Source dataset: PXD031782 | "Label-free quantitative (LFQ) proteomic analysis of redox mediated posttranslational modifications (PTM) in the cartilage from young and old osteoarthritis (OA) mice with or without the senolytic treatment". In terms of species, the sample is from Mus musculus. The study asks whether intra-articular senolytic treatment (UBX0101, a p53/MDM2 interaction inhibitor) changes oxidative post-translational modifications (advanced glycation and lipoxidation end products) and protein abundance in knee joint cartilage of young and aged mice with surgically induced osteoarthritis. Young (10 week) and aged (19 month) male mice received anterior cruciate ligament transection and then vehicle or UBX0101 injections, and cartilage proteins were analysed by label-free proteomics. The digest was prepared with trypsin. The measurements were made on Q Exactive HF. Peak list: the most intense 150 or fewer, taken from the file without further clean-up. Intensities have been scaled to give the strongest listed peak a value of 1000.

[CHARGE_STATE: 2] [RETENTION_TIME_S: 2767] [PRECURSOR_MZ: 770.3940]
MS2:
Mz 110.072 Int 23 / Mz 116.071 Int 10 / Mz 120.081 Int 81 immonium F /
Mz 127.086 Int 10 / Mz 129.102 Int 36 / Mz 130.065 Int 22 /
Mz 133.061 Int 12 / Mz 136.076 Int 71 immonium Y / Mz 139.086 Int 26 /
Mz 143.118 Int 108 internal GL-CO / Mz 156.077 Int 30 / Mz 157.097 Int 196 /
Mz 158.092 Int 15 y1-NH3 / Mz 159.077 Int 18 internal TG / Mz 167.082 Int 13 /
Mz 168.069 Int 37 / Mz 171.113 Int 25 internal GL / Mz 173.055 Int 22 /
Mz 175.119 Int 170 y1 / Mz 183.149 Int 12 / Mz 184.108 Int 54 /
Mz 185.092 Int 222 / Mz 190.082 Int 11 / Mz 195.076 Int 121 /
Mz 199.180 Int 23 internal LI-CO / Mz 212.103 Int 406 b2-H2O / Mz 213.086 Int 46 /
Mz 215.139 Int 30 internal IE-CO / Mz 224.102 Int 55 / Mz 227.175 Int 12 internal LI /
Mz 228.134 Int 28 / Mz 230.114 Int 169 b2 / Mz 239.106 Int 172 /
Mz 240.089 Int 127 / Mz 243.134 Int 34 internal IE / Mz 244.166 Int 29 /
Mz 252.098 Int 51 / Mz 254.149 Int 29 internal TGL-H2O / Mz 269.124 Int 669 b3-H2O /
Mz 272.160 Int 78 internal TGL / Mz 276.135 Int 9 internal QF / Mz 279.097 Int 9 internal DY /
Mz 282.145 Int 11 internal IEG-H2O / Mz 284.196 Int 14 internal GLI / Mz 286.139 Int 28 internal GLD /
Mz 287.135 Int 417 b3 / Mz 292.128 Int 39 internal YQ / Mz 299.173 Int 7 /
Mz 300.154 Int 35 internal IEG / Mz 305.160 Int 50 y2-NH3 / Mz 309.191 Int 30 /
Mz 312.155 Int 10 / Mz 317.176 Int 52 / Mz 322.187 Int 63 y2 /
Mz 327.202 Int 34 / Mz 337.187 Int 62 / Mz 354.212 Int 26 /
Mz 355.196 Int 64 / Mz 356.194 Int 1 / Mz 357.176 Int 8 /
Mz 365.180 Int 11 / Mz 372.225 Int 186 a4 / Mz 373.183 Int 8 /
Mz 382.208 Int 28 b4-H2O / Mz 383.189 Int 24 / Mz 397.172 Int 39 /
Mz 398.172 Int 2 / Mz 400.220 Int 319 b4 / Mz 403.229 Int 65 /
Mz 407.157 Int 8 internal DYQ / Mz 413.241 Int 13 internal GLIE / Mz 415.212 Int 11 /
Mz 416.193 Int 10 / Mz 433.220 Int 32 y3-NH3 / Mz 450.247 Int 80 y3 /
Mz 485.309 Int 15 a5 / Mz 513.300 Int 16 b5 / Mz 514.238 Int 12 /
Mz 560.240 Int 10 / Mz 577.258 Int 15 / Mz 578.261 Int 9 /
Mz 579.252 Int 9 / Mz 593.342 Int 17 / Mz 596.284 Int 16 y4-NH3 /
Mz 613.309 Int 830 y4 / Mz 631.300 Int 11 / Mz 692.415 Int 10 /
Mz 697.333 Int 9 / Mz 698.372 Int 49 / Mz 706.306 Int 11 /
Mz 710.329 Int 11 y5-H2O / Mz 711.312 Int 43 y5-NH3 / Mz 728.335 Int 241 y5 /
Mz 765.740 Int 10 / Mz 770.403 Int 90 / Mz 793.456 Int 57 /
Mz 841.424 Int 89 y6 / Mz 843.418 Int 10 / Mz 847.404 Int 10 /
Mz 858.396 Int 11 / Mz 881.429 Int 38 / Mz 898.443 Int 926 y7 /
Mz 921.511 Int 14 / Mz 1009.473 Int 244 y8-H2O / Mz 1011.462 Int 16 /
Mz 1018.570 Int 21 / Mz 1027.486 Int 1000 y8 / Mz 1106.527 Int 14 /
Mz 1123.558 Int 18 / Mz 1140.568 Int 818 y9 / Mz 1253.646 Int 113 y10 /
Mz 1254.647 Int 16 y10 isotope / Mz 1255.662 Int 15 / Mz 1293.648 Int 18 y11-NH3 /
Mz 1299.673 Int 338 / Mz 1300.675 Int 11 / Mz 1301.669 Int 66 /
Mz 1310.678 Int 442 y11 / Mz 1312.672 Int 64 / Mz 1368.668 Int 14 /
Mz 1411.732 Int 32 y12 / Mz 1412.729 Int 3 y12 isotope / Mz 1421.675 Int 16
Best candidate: [Carbamidomethyl]-ATGLIEGLDYQFR (85%)
Chemical formula: C69H106N18O22; Theoretical neutral mass: 1538.7729 Da; Mass error: +0.4 ppm; Measured neutral mass: 1538.773 Da